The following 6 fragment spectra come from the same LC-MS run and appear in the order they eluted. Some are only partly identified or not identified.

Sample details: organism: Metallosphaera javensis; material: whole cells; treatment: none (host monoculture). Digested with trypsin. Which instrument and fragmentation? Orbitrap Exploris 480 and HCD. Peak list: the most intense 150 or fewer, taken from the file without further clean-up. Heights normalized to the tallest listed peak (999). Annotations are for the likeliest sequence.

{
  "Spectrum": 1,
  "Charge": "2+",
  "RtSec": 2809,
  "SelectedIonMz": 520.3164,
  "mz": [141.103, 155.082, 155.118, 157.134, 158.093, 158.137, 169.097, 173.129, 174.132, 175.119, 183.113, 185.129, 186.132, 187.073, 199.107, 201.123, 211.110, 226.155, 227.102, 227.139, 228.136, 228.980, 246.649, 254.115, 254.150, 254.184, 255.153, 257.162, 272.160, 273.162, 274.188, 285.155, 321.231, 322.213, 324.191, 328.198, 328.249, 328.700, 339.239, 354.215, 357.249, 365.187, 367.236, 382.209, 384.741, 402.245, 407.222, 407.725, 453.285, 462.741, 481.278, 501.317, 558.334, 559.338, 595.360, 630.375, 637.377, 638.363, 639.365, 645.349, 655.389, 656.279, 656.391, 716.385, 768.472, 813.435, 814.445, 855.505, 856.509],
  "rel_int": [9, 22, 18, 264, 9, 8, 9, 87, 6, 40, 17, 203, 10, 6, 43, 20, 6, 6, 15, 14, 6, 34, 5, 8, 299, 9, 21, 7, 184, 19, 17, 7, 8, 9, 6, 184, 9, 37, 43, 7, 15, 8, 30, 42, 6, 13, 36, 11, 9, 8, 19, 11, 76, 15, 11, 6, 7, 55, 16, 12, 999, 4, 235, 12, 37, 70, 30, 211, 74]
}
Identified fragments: {"175.119": "y1 +R", "274.188": "y2 +V", "402.245": "y3 +Q", "501.317": "y4 +V", "558.334": "y5 +G", "655.389": "y6 +P", "328.198": "y6^2", "768.472": "y7 +I", "384.741": "y7^2", "855.505": "y8 +S", "185.129": "b2 +AL", "272.160": "b3 +S", "158.093": "y1-17", "257.162": "y2-17", "638.363": "y6-17", "254.150": "b3-18", "367.236": "b4-18", "157.134": "a2", "155.082": "internal PG", "173.129": "internal LS-28", "183.113": "internal LS-18", "201.123": "internal LS", "228.136": "internal VQ", "285.155": "internal GVQ", "382.209": "internal PGVQ", "481.278": "internal PGVQV", "158.137": "a2+i", "174.132": "internal LS-28+i", "186.132": "b2+i", "255.153": "b3-18+i", "273.162": "b3+i", "328.700": "y6^2+i", "559.338": "y5+i", "639.365": "y6-17+i", "656.391": "y6+i", "856.509": "y8+i"}
Candidate sequences: {"ALSIPGVQVR": "99%"}
Modified residues: none | Formula: C46H82N14O13 | Share of listed intensity explained: 87% | Precursor neutral mass: 1038.618 Da

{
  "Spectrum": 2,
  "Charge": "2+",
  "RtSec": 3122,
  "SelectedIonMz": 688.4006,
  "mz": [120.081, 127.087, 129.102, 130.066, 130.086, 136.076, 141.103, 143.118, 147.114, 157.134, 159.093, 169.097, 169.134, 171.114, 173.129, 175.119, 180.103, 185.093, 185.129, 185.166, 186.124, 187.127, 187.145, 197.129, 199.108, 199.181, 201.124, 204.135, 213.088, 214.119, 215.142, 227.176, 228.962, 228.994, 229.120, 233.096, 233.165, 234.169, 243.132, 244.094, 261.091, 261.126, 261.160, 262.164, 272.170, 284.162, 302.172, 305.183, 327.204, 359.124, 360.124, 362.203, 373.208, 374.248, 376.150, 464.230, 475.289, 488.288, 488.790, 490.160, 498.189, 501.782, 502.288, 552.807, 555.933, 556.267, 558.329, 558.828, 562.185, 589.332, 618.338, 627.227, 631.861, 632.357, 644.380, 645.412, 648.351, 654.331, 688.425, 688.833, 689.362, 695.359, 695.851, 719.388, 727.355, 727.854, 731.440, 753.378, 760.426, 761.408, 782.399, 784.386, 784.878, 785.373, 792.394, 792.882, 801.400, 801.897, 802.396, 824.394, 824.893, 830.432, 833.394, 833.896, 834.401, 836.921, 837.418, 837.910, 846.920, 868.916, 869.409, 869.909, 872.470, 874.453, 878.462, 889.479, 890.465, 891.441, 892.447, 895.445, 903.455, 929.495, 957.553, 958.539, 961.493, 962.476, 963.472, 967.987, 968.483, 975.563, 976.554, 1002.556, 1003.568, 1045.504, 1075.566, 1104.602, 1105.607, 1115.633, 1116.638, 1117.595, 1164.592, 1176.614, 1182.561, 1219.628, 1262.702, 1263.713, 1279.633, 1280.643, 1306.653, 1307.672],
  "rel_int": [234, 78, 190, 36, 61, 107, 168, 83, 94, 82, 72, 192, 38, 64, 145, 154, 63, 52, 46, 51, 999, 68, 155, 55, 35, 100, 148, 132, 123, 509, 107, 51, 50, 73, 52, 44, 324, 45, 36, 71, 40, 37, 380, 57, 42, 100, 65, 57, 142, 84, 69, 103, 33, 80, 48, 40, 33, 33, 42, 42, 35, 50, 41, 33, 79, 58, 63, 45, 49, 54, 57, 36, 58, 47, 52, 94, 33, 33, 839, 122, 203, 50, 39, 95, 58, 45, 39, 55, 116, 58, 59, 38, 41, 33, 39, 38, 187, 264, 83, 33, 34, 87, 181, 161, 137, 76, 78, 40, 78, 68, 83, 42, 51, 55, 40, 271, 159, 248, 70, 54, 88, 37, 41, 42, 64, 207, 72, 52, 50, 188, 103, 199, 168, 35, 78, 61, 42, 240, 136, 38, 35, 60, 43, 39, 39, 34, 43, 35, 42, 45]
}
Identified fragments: {"147.114": "y1 +K", "645.412": "y5", "760.426": "y6 +D", "889.479": "y7 +E", "1002.556": "y8 +L", "501.782": "y8^2", "1115.633": "y9 +L", "558.329": "y9^2", "1262.702": "y10 +F", "631.861": "y10^2", "261.160": "b2 +IF", "374.248": "b3 +L", "129.102": "y1-18", "130.086": "y1-17", "233.165": "a2", "120.081": "imm(F)", "234.169": "a2+i", "262.164": "b2+i", "502.288": "y8^2+i", "558.828": "y9^2+i", "632.357": "y10^2+i", "1003.568": "y8+i", "1116.638": "y9+i", "1263.713": "y10+i"}
Candidate sequences: {"IFLLEDLQTRK": "99%"}
Modified residues: none | Formula: C63H106N16O18 | Share of listed intensity explained: 21% | Precursor neutral mass: 1374.787 Da

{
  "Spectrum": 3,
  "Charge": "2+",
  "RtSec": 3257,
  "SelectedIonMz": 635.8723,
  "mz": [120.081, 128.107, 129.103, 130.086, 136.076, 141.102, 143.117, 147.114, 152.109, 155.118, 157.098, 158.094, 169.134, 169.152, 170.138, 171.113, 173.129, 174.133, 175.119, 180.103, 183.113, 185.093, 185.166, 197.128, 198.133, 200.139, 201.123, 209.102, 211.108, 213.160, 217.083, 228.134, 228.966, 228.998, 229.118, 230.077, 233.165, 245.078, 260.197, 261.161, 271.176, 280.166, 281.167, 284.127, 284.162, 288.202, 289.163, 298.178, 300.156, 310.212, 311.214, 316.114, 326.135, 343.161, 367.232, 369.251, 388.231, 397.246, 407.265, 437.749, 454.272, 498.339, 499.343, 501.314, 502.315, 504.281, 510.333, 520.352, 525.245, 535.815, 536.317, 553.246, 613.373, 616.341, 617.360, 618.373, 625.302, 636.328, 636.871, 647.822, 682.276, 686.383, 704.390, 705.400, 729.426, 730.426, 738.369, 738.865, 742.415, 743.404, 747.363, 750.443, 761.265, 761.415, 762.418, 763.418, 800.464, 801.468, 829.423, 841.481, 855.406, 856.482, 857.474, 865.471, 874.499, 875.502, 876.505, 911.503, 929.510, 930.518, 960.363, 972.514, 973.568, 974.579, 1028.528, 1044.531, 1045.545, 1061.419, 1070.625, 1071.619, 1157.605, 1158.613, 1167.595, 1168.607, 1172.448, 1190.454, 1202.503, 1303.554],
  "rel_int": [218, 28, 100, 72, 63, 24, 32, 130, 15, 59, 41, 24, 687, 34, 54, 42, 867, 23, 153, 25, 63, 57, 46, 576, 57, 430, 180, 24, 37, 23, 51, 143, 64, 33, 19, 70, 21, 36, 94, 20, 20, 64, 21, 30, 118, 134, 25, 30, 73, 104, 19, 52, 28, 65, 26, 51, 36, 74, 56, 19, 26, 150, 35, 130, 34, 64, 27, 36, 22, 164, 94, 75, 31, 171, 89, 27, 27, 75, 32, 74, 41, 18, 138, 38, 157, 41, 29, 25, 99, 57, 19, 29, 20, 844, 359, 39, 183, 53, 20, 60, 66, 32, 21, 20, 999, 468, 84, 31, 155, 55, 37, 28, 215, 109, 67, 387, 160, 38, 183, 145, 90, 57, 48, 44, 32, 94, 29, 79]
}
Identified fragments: {"175.119": "y1 +R", "288.202": "y2 +I", "504.281": "y4 +SE", "617.360": "y5 +L", "704.390": "y6 +S", "761.415": "y7 +G", "874.499": "y8 +I", "437.749": "y8^2", "284.162": "b3 +VSP", "397.246": "b4 +L", "510.333": "b5 +I", "158.094": "y1-17", "271.176": "y2-17", "686.383": "y6-18", "743.404": "y7-18", "856.482": "y8-18", "857.474": "y8-17", "369.251": "a4", "280.166": "internal SPL-18", "298.178": "internal SPL", "281.167": "internal SPL-18+i", "762.418": "y7+i", "763.418": "y7+2i", "875.502": "y8+i", "876.505": "y8+2i"}
Candidate sequences: {"VSPLIGSLSEIR": "99%"}
Modified residues: none | Formula: C56H99N15O18 | Share of listed intensity explained: 30% | Precursor neutral mass: 1269.730 Da

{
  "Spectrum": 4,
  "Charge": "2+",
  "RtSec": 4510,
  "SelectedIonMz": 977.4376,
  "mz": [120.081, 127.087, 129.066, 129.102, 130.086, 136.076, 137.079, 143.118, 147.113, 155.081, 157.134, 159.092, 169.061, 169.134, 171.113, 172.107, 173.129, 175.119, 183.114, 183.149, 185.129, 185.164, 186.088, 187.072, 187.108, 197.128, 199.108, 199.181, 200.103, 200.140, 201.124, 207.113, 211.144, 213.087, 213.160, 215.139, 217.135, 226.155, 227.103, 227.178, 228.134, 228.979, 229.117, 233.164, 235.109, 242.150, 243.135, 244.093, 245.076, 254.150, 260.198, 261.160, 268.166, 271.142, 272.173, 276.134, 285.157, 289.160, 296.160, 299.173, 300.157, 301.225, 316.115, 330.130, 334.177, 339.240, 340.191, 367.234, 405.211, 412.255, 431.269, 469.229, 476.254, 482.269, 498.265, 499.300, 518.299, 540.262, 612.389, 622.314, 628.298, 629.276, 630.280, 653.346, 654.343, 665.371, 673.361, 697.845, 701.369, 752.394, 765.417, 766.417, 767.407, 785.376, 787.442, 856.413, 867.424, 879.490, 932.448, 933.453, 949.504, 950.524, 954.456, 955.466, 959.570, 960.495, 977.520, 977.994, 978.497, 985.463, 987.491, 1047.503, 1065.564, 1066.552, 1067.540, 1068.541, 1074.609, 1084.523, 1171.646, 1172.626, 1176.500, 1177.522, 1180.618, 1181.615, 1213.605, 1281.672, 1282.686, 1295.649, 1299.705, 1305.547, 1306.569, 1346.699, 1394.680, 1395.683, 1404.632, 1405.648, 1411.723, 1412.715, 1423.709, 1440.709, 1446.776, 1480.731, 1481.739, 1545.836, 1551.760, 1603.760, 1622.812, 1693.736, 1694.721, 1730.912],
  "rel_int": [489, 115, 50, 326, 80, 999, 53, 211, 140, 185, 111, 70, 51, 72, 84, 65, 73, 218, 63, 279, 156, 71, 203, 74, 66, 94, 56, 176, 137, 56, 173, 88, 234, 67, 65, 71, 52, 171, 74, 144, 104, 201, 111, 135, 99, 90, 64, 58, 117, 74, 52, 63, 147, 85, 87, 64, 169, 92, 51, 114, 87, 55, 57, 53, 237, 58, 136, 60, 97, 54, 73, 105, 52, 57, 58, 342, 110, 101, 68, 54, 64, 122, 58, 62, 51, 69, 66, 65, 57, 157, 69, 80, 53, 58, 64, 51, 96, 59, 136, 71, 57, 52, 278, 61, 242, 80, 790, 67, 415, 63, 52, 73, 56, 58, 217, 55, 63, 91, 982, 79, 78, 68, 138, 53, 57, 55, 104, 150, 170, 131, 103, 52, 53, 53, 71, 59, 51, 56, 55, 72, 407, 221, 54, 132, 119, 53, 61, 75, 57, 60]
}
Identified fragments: {"175.119": "y1 +R", "622.314": "y4 +WNF", "785.376": "y5 +Y", "932.448": "y6 +F", "1176.500": "y8 +ED", "1305.547": "y9 +E", "1404.632": "y10 +V", "1693.736": "y13 +DSS", "261.160": "b2 +LF", "233.164": "a2", "120.081": "imm(F)", "136.076": "imm(Y)", "159.092": "imm(W)", "137.079": "imm(Y)+i", "933.453": "y6+i", "1405.648": "y10+i"}
Candidate sequences: {"LFDSSVEEDFYWNFR": "90%"}
Modified residues: none | Formula: C92H120N20O28 | Share of listed intensity explained: 15% | Precursor neutral mass: 1952.861 Da

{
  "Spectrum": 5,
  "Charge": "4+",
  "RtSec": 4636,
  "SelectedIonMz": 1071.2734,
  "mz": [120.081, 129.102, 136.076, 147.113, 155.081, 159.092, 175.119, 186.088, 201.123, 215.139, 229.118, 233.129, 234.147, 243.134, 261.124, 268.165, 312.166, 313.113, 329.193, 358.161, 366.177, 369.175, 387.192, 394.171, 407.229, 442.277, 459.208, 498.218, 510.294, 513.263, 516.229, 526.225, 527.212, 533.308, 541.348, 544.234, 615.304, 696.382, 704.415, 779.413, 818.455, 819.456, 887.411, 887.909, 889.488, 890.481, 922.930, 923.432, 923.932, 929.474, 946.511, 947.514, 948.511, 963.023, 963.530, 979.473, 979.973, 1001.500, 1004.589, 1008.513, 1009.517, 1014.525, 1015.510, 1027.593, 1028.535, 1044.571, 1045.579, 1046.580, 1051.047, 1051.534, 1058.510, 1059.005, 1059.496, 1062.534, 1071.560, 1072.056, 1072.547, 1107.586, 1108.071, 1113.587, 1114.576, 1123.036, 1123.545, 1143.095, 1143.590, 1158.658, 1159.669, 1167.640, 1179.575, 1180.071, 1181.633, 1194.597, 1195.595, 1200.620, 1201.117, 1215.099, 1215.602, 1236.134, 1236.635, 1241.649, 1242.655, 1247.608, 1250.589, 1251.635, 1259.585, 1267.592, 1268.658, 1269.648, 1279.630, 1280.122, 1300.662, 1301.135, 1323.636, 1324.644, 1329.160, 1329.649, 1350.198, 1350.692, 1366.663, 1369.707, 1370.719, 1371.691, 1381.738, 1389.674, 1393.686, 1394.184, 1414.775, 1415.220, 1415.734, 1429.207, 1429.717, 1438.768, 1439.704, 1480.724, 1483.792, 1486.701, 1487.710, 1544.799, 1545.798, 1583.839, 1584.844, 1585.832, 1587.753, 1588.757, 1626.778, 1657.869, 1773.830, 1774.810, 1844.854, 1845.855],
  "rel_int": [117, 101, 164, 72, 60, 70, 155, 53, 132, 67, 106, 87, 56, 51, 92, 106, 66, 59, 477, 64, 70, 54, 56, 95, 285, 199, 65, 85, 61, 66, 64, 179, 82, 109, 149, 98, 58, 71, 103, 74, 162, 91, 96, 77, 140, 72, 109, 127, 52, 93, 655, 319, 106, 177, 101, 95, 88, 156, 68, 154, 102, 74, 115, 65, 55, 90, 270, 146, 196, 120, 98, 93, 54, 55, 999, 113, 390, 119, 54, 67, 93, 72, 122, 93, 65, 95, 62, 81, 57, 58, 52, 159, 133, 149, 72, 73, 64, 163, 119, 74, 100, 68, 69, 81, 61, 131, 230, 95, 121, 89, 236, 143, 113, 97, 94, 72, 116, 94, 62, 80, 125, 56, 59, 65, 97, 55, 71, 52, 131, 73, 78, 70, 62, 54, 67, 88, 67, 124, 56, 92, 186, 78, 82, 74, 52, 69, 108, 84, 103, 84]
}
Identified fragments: {"175.119": "y1 +R", "329.193": "y3 +PG", "442.277": "y4 +L", "541.348": "y5 +V", "704.415": "y6 +Y", "818.455": "y7 +N", "889.488": "y8 +A", "946.511": "y9 +G", "1045.579": "y10 +V", "1158.658": "y11 +L", "1329.160": "y23^2", "1250.589": "b11", "312.166": "y3-17", "929.474": "y9-17", "1251.635": "y22-18^2", "1393.686": "y24-18^2", "1844.854": "b16-17", "922.930": "b16-17^2", "268.165": "internal LPG", "120.081": "imm(F)", "136.076": "imm(Y)", "159.092": "imm(W)", "819.456": "y7+i", "923.432": "b16-17^2+i", "923.932": "b16-17^2+2i", "947.514": "y9+i", "948.511": "y9+2i", "1046.580": "y10+i", "1159.669": "y11+i", "1394.184": "y24-18^2+i", "1845.855": "b16-17+i"}
Candidate sequences: {"SSQDDNFMILVPMFHVHQWGFPYVTM(ox)LVGANYVLPGR": "45%", "SSQDDNFMILVPM(ox)FHVHQWGFPYVTMLVGANYVLPGR": "25%", "SSQDDNFM(ox)ILVPMFHVHQWGFPYVTMLVGANYVLPGR": "15%"}
Precursor neutral mass: 4281.064 Da

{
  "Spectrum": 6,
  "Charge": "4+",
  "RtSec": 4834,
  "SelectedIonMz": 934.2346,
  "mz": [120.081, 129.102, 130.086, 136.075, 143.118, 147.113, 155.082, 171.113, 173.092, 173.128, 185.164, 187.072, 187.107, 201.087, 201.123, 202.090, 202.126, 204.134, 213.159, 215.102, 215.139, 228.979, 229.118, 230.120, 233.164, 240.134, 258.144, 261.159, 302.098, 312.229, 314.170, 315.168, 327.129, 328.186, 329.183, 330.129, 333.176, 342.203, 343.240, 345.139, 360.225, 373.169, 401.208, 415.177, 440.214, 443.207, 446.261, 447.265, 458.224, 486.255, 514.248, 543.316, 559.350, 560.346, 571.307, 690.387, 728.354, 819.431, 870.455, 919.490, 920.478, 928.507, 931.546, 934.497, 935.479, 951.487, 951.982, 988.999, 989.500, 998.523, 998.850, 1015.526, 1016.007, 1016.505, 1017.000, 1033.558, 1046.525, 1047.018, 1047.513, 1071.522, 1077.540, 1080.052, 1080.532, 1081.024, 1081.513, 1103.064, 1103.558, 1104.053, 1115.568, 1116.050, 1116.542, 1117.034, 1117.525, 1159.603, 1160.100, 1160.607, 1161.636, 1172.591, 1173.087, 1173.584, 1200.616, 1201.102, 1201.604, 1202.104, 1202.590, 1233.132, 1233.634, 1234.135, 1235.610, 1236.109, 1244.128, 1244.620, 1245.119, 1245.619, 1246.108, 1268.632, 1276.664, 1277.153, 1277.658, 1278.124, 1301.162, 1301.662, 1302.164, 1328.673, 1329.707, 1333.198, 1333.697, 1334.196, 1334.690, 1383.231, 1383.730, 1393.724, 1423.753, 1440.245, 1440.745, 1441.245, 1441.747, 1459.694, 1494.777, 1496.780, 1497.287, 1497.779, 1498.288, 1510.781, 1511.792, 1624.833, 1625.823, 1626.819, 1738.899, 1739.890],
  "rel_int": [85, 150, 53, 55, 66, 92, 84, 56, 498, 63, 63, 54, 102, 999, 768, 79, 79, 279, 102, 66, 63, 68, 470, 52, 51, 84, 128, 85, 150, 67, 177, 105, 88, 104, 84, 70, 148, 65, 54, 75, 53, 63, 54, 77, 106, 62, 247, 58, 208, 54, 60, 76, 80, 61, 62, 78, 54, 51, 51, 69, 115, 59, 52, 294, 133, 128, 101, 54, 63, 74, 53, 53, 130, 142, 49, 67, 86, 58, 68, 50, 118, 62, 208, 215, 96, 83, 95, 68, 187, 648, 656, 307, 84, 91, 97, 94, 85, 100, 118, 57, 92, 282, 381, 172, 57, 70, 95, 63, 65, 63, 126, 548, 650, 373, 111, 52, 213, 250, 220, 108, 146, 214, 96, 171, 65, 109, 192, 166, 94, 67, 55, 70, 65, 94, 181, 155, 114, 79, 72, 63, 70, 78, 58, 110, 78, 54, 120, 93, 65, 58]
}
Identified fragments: {"147.113": "y1 +K", "360.225": "y3 +NV", "988.999": "y17^2", "1046.525": "y18^2 +D", "1103.064": "y19^2 +L", "1159.603": "y20^2 +L", "1233.132": "y21^2 +F", "1276.664": "y22^2 +S", "1333.198": "y23^2 +L", "1440.245": "y25^2 +DV", "1496.780": "y26^2 +I", "229.118": "b2 +DL", "342.203": "b3 +L", "1115.568": "b20^2", "129.102": "y1-18", "130.086": "y1-17", "201.123": "a2", "302.098": "internal GED", "328.186": "internal DVI", "120.081": "imm(F)", "202.126": "a2+i", "230.120": "b2+i", "989.500": "y17^2+i", "1047.018": "y18^2+i", "1047.513": "y18^2+2i", "1103.558": "y19^2+i", "1104.053": "y19^2+2i", "1160.100": "y20^2+i", "1160.607": "y20^2+2i", "1233.634": "y21^2+i", "1234.135": "y21^2+2i", "1333.697": "y23^2+i", "1334.196": "y23^2+2i", "1334.690": "y23^2+3i", "1440.745": "y25^2+i", "1441.245": "y25^2+2i", "1441.747": "y25^2+3i", "1497.287": "y26^2+i", "1497.779": "y26^2+2i", "1498.288": "y26^2+3i"}
Candidate sequences: {"DLLGEDVIDVLSFLLDNKTELTDEEMANKLNVK": "90%"}
Modified residues: none | Formula: C163H269N39O58S | Share of listed intensity explained: 25% | Precursor neutral mass: 3732.909 Da
Probably mixed in: AEISGIAEEYLDSFDKITQMILEGK, charge 3, m/z 934.14; its peaks: b2 201.087, y2 204.134, b3 314.170, y3 333.176, y4 446.261, b5 458.224, y5 559.350, b6 571.307, y6 690.387, y8 919.490, y14 1624.833